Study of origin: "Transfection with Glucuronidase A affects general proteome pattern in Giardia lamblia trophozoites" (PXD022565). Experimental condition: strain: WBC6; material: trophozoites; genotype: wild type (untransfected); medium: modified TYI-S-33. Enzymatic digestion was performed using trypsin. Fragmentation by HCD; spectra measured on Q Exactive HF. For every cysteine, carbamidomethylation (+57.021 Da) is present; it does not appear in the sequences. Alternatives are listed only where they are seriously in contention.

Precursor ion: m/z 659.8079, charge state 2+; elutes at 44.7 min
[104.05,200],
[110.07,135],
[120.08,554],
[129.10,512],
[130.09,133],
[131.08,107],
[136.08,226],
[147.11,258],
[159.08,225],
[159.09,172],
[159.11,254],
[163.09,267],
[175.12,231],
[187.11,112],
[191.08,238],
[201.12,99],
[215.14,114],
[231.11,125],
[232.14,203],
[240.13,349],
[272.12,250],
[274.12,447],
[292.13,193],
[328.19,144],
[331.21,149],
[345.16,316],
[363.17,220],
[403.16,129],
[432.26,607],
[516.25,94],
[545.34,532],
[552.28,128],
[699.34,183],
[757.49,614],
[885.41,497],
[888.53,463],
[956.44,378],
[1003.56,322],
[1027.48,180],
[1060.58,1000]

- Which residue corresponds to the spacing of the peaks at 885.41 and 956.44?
  The gap comes to 71.03. The residue that fits is alanine (A), residue mass 71.04.

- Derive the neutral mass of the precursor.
  Mass (neutral) 1317.601 Da, computed as (m/z − 1.00728) × 2.

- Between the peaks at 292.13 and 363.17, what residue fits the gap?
  It works out to 71.04, which fits alanine (A) (residue mass 71.04).

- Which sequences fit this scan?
  [Carbamyl]-FTAAGEFSNGFK (85%)

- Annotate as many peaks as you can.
  120.08: immonium F | 129.10: y1-H2O | 130.09: y1-NH3 | 147.11: y1 | 163.09: a1 | 191.08: b1 | 274.12: b2-H2O | 292.13: b2 | 345.16: b3-H2O | 363.17: b3 | 552.28: y5 | 699.34: y6 | 885.41: y8 | 956.44: y9 | 1027.48: y10

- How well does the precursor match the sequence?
  That is an error of +1.7 ppm, since the calculated m/z is 659.8068.

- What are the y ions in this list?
  y1, y5, y6, y8, y9 and y10.

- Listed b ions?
  b1, b2 and b3.

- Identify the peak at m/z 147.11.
  m/z 147.11 corresponds to y1, i.e. the last residue (K), charge 1+.